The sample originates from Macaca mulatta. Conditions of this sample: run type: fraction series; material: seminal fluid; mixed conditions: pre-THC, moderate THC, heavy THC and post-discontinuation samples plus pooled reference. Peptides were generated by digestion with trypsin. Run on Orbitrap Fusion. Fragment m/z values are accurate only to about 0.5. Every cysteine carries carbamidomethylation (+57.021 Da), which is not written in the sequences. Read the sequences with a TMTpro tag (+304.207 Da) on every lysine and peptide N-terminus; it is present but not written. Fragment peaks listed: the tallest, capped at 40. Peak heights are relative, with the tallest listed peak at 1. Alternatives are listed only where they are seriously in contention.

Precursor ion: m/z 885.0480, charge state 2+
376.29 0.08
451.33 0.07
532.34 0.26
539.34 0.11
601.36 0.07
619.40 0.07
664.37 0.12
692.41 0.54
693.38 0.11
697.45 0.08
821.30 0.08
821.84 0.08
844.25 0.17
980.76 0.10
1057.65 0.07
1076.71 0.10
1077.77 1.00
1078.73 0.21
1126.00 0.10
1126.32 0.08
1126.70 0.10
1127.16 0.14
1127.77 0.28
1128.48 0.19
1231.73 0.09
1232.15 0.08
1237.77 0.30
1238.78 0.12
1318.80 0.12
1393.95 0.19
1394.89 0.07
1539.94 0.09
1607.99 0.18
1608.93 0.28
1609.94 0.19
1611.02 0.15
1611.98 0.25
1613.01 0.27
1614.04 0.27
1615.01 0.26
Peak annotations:
- y1, 451.33
- y3, 980.76
- y4, 1077.77
- y4²⁺, 539.34
- y5, 1237.77
- y5²⁺, 619.40
- y7, 1393.95
- y7²⁺, 697.45
- b1, 376.29
- b3, 532.34
- b4, 692.41
- b7, 1318.80
- a4, 664.37
- b4 iso1, 693.38
- y4 iso1, 1078.73
- y5 iso1, 1238.78
- y7 iso1, 1394.89
Proposed sequence: AGVCPPKK, probability 99%
Bond coverage: 5 of 7
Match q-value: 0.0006
Residues the ladder does not order: G2-V3, P6-K7